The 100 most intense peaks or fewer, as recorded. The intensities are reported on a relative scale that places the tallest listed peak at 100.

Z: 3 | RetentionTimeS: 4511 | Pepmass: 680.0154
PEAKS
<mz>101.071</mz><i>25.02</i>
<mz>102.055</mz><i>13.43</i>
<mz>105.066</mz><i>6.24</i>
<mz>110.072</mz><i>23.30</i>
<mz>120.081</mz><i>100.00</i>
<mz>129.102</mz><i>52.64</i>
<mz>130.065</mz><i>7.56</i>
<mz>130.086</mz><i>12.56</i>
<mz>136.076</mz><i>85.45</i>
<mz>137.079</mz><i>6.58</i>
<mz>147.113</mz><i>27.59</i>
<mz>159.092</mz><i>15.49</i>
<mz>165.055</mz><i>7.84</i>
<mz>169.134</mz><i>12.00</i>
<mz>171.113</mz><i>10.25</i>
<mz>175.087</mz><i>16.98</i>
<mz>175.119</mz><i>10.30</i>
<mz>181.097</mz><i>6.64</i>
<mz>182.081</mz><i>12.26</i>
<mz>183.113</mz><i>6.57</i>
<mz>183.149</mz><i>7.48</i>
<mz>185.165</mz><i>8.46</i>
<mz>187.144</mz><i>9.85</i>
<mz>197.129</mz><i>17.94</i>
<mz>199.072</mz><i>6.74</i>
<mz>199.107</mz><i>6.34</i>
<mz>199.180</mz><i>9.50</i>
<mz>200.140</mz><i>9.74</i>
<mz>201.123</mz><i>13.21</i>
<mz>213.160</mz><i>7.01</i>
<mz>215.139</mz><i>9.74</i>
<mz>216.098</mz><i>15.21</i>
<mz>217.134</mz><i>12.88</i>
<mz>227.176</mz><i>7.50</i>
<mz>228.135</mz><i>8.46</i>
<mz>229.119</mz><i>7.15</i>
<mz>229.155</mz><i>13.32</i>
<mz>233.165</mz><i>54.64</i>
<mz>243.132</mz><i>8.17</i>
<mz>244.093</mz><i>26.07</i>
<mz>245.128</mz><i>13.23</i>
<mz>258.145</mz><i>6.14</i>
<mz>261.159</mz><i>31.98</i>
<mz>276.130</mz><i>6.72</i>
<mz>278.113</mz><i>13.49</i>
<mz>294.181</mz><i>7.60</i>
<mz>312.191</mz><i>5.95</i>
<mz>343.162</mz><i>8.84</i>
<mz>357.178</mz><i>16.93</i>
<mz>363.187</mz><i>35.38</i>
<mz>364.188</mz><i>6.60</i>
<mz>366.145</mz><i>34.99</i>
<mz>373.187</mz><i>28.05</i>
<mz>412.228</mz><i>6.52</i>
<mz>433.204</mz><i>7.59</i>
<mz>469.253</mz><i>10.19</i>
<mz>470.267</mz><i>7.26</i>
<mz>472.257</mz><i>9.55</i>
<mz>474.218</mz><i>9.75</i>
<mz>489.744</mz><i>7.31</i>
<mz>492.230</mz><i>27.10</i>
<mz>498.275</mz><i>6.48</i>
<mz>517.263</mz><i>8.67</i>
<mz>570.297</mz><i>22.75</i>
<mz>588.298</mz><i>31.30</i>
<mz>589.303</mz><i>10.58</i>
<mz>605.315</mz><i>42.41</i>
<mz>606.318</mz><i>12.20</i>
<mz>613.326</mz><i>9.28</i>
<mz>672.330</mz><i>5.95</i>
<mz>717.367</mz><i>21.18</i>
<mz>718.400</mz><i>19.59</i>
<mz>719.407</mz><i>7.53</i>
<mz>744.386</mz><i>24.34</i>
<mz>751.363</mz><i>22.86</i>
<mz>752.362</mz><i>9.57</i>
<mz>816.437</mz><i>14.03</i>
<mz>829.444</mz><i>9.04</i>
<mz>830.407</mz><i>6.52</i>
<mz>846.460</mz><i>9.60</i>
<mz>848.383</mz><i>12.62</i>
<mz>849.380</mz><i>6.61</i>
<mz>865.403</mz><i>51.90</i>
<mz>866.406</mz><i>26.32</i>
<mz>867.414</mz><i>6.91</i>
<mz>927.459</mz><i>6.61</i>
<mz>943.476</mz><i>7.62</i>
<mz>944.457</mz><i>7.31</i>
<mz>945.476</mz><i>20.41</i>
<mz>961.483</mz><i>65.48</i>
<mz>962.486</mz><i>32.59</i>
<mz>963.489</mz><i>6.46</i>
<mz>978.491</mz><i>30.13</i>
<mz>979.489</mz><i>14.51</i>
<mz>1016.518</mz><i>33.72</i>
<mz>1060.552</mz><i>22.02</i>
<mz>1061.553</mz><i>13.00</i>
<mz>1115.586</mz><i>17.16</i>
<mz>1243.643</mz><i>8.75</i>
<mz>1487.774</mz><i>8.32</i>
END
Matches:
- KTEASAYNLVDQILESEK	almost certain, 99%
PTMs: none
Precursor mass error: -1.1 ppm
Order not fixed by the main ion series: K1-S5, S16-E17
Explained peaks: 101.071 Imm-Q, 102.055 Imm-E, 129.102 y1-H2O, 130.086 y1-NH3, 136.076 Imm-Y, 137.079 Imm-Y M+1, 147.113 y1, 258.145 y2-H2O, 343.162 int(VDQ), 357.178 int(DQI), 363.187 y3, 364.188 y3 M+1, 433.204 b8(2+), 474.218 y4-H2O, 489.744 b9(2+), 492.230 y4, 517.263 b5, 588.298 b6, 589.303 b6 M+1, 605.315 y5, 606.318 y5 M+1, 717.367 b13(2+), 718.400 y6, 719.407 y6 M+1, 751.363 b7, 752.362 b7 M+1, 846.460 y7, 848.383 b8-NH3, 849.380 b8-NH3 M+1, 865.403 b8, 866.406 b8 M+1, 867.414 b8 M+2, 943.476 y8-H2O, 944.457 y8-NH3, 961.483 y8, 962.486 y8 M+1, 963.489 y8 M+2, 978.491 b9, 979.489 b9 M+1, 1060.552 y9, 1061.553 y9 M+1

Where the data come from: Sample source (organism): Drosophila melanogaster. Digested with trypsin. Measured on Q Exactive (HCD).